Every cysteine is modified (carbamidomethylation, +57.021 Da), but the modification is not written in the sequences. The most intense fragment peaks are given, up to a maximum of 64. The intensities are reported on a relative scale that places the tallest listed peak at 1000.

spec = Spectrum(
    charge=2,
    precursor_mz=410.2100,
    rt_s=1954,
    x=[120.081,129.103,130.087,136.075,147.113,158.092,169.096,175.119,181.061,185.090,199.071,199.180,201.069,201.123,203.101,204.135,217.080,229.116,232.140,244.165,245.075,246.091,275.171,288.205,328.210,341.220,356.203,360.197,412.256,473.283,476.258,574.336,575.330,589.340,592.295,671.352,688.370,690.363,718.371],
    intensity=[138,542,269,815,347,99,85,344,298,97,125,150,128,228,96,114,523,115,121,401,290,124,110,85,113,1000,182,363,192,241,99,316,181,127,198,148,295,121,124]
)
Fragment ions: y1 +R at 175.119, y3 +AN at 360.197, y4 +L at 473.283, y5 +T at 574.336, y6 +N at 688.370, b2 +MN at 246.091, y1-NH3 at 158.092, y6-NH3 at 671.352
Sequence: MNTLANR
Confidence: confident, 99%
Runners-up: nothing close
Modified residues: none; Bond coverage: 5 of 6; Protein: Golgi SNAP receptor complex member 1 (Gosr1, Q62931); Protein positions: 205-211; Protein's organism: Rattus norvegicus

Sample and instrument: Species: Rattus norvegicus. Conditions of this sample: material: neonatal cardiomyocyte and sympathetic neuron co-culture cells; treatment: co-culture with sympathetic stellate neurons. Proteolysis was carried out with trypsin. MS instrument: Q Exactive.